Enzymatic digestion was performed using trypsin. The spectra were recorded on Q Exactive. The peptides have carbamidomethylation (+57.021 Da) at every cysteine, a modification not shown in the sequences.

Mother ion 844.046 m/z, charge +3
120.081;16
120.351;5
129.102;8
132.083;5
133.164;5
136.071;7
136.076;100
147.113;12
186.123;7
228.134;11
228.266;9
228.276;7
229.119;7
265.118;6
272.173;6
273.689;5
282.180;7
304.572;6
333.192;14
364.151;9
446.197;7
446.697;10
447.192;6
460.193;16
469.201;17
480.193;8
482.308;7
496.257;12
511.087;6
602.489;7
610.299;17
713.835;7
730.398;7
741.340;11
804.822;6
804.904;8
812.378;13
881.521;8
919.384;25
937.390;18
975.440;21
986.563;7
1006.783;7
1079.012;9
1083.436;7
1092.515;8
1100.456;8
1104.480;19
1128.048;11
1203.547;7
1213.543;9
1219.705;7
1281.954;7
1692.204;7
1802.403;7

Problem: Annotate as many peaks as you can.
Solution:
147.113  y1 +K
333.192  y2 +W
496.257  y3 +Y
610.299  y4 +N
741.340  y5 +M
812.378  y6 +A
975.440  y7 +Y
1104.480  y8 +E
1203.547  y9 +V
937.390  b9
1100.456  b10 +Y
1213.543  b11 +L
129.102  y1-H2O
919.384  b9-H2O
1083.436  b10-NH3
228.134  int LN
229.119  int VE
265.118  int TY
364.151  int EYA
480.193  int YAMN
136.076  imm. Y

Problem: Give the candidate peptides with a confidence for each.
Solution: YPTDTGSNTYLNVEYAMNYWK
Chance of being right: 99%

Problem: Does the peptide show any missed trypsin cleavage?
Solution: There are none.

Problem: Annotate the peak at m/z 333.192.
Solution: m/z 333.192 is identified as y2, representing the last 2 residues (WK), charge 1+.

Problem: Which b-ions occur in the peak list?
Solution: b9, b10 and b11.